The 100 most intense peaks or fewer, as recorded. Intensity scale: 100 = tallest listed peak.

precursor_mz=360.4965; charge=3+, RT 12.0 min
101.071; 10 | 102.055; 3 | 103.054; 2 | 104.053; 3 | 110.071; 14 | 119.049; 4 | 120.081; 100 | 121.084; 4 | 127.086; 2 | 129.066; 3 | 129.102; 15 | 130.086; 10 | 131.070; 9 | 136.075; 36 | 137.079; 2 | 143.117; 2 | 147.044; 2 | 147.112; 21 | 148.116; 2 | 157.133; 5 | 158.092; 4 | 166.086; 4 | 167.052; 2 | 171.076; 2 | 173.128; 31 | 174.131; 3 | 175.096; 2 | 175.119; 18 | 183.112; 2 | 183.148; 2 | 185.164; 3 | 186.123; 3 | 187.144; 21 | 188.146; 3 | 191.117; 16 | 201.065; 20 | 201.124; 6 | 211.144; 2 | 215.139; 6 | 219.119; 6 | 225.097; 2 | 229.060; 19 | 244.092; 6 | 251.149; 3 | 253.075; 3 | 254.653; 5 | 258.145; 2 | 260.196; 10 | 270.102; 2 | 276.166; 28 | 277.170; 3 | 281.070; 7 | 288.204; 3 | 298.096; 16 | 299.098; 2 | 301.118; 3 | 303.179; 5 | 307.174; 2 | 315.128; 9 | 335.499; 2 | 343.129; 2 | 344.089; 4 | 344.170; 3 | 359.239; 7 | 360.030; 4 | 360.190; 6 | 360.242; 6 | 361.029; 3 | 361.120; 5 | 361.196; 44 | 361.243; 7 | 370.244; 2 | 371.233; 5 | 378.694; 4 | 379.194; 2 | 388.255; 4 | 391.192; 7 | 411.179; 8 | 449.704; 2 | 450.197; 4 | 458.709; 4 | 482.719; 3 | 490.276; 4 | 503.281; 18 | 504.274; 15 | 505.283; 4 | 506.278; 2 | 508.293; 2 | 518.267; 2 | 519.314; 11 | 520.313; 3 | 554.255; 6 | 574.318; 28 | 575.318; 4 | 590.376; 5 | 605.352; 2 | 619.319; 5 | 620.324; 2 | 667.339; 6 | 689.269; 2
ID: YC[Carbamidomethyl]HEMALR [0.90]
Chemical formula: C45H70N14O13S2
Backbone bonds with an ion: 6 of 7
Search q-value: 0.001
Observed mass: 1078.468 Da
Stretches of unproven order: M5-A6
Annotation:
Imm-E: 102.06
Imm-M: 104.05
Imm-H: 110.07
Imm-Y: 136.08
Imm-Y isotope: 137.08
y1-NH3: 158.09
y1: 175.12
y2: 288.20
y6++: 378.69
y6++ isotope: 379.19
y7-H2O++: 449.70
y7-NH3++: 450.20
y7++: 458.71
y4: 490.28
y5: 619.32
y5 isotope: 620.32

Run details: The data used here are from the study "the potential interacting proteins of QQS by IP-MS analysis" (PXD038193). The biological material was derived from Arabidopsis thaliana. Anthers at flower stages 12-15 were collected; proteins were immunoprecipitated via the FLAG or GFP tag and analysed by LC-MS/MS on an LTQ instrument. Experimental condition: material: anthers; time: flower stage 12-15; genotype: QQS overexpression (35S:QQS-Flag); extract: anti-FLAG immunoprecipitation. enzyme=trypsin. Spectra from LTQ, fragmentation method HCD.